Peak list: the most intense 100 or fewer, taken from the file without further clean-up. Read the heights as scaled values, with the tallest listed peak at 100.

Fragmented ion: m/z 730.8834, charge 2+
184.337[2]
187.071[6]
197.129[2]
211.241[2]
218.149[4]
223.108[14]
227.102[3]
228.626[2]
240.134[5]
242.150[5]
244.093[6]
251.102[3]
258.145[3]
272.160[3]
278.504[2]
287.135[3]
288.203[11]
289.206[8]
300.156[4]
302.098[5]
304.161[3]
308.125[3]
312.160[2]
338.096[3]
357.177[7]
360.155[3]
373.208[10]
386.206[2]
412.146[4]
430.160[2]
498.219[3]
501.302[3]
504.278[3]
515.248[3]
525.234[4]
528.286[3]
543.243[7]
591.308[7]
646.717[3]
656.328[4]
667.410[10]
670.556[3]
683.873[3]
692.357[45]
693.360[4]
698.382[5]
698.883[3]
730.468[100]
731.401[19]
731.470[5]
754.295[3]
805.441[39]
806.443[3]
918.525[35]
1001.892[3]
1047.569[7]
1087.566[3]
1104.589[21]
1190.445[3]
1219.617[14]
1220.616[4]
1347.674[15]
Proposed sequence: IGADGELITSTVER (99%)
Elemental formula: C61H105N17O24 | Mass error: +0.3 ppm | Share of listed intensity explained: 50% | From protein: Ribonuclease II family protein (CT1000, Q8KDP5)
Fragment matches:
187.071	internal-AD
242.150	b3
244.093	internal-GAD
287.135	y2-NH3
300.156	internal-GEL
302.098	internal-DGE
304.161	y2
357.177	b4
386.206	y3-NH3
504.278	y4
515.248	a6
525.234	b6-H2O
543.243	b6
591.308	y5
656.328	b7
692.357	y6
693.360	y6 M+1
805.441	y7
806.443	y7 M+1
918.525	y8
1047.569	y9
1087.566	y10-NH3
1104.589	y10
1219.617	y11
1220.616	y11 M+1
1347.674	y13

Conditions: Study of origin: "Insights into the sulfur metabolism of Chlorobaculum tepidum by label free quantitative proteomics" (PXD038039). Species of origin: Chlorobaculum tepidum TLS. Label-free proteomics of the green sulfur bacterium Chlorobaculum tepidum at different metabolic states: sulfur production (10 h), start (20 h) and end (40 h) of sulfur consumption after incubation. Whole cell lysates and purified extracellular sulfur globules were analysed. Proteins were digested with trypsin. Ion dissociation was performed by HCD.